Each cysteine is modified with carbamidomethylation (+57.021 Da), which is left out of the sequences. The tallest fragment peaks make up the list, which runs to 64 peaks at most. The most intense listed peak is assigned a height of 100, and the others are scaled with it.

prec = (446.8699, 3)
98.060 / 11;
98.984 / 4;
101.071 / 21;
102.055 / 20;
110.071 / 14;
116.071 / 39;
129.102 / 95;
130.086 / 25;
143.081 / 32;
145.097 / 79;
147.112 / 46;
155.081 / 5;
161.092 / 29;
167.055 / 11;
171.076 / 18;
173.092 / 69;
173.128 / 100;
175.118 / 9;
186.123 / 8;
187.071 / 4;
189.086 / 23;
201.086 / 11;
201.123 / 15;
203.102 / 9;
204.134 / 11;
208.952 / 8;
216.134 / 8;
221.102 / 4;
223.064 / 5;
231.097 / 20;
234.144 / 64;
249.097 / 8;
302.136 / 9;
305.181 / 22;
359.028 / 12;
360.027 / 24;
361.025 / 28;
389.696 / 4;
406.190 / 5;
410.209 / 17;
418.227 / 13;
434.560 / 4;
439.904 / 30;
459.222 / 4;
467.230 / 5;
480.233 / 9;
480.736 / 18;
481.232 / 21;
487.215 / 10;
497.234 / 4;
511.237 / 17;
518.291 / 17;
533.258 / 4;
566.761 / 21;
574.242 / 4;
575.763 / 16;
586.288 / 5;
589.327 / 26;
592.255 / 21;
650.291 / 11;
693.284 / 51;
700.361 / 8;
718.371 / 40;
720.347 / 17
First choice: STESDVKADGDSK
Assignment confidence: 0.99
Competing matches: none in contention
Calculated mass: 1337.5947 Da
Explained intensity: 34%
Bond coverage: 8 of 12
Residues the ladder does not order: S1-T2, S4-D5, A8-D9, G10-D11
Matched peaks:
immonium E	102.055
y1-H2O	129.102
y1-NH3	130.086
y1	147.112
a2	161.092
b2-H2O	171.076
b2	189.086
y2-H2O	216.134
y2	234.144
y4	406.190
y8 2+	410.209
y10 2+	511.237
y11-H2O 2+	566.761
y6-H2O	574.242
y11 2+	575.763
y6	592.255
y7	720.347

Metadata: The sample comes from Homo sapiens. The proteins were cleaved with trypsin. Acquired with HCD fragmentation.